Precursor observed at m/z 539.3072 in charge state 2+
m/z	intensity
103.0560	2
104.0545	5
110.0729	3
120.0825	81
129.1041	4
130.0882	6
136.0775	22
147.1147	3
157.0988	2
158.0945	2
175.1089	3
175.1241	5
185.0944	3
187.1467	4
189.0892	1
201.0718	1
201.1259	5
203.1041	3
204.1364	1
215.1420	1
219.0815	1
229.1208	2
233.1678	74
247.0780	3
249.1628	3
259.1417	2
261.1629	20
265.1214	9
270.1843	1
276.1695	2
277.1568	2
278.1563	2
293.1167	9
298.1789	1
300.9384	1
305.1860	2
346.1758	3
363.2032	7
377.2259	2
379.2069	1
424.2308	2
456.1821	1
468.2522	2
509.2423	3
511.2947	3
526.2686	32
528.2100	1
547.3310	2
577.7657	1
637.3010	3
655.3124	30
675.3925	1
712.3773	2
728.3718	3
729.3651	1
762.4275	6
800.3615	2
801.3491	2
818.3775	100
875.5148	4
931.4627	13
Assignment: TTLSQGIVMK, 90%
Modified residues: none
Calculated monoisotopic mass: 1076.5900 Da
Intensity explained: 9%
Bonds covered: 7 of 9
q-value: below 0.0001
From protein: Uncharacterized protein (KII88_00330, A0AB35FWB1)
Precursor neutral mass: 1076.600 Da
Annotation:
* 104.0545 = M immonium
* 129.1041 = y1-H2O
* 130.0882 = y1-NH3
* 147.1147 = y1
* 175.1089 = a2
* 185.0944 = b2-H2O
* 203.1041 = b2
* 278.1563 = y2
* 298.1789 = b3-H2O
* 377.2259 = y3
* 547.3310 = y5
* 675.3925 = y6
* 762.4275 = y7
* 875.5148 = y8
Looks chimeric with: FLYEYSTR/2 at m/z 539.77, with b2 261.1629, y2 276.1695, y3 363.2032, b3 424.2308, y4 526.2686, y5 655.3124, y6 818.3775, y7 931.4627

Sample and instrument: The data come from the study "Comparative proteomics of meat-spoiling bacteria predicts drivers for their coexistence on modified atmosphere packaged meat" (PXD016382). The sample: material: bacterial cells; medium: meat simulation medium; time: exponential growth phase. Digestion protease: trypsin. Precursors were fragmented using HCD; instrument: Q Exactive HF-X.